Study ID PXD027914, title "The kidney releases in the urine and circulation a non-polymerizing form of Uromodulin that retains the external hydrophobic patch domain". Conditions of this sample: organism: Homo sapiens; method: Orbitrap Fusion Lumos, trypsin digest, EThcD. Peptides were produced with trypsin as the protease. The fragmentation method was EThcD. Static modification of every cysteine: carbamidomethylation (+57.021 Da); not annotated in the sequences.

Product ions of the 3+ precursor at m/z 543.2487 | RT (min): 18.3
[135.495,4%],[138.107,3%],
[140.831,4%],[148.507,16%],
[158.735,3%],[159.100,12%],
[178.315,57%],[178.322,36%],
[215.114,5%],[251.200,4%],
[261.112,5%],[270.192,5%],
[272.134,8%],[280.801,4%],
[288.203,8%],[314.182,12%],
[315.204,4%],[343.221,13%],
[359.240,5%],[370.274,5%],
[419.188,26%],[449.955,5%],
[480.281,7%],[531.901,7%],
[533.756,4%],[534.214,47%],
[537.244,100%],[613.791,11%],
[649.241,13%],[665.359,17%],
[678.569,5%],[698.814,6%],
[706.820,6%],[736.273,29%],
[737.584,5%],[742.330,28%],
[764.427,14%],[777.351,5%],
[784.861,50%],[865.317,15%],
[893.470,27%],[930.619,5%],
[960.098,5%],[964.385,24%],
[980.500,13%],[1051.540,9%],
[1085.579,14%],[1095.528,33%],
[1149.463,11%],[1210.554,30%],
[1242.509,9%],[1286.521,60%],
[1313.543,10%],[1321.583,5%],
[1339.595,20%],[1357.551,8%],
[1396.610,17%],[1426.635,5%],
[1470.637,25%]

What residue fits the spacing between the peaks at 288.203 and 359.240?
Delta = 71.037; match: alanine (A) (residue mass 71.037).

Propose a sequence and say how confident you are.
QSGEDDSEVNAHAIR [0.99]

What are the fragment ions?
159.100 [z1], 270.192 [y2-18], 288.203 [y2], 343.221 [z3], 359.240 [y3], 419.188 [c4], 480.281 [z4], 534.214 [c5], 537.244 [p-18(3+)], 613.791 [y11(2+)], 649.241 [c6], 665.359 [z6], 698.814 [z13(2+)], 706.820 [y13(2+)], 736.273 [c7], 742.330 [z14(2+)], 764.427 [z7], 865.317 [c8], 893.470 [z8], 964.385 [c9], 980.500 [z9], 1095.528 [z10], 1149.463 [c11], 1210.554 [z11], 1286.521 [c12], 1339.595 [z12], 1357.551 [c13], 1396.610 [z13], 1470.637 [c14]